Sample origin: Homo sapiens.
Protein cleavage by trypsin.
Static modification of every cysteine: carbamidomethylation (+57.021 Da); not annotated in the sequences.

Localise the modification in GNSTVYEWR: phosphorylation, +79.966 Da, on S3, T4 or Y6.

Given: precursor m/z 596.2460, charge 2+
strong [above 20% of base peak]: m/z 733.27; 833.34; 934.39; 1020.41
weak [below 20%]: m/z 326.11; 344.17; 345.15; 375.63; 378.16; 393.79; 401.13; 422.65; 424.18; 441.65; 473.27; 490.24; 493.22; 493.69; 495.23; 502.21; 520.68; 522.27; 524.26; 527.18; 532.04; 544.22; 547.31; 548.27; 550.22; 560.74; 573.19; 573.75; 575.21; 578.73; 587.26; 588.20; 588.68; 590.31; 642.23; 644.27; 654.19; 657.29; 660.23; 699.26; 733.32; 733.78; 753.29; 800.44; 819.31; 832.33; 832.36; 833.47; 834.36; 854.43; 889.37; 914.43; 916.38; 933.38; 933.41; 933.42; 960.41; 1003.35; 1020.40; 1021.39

A fit to y4 at 733.27 and y5 at 832.33 is obtained with Y6 and not with T4. The signal assigned to y4 at 733.27, y5 at 832.33 and y6 at 933.38 is compatible with Y6 and not with S3. Y6 is the modified position, so the peptide reads GNSTVY[Phospho]EWR.

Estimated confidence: 0.99
Ion assignments:
  490.24 y3
  733.27 y4
  832.33 y5
  933.38 y6
  1020.41 y7
  344.17 y2-NH3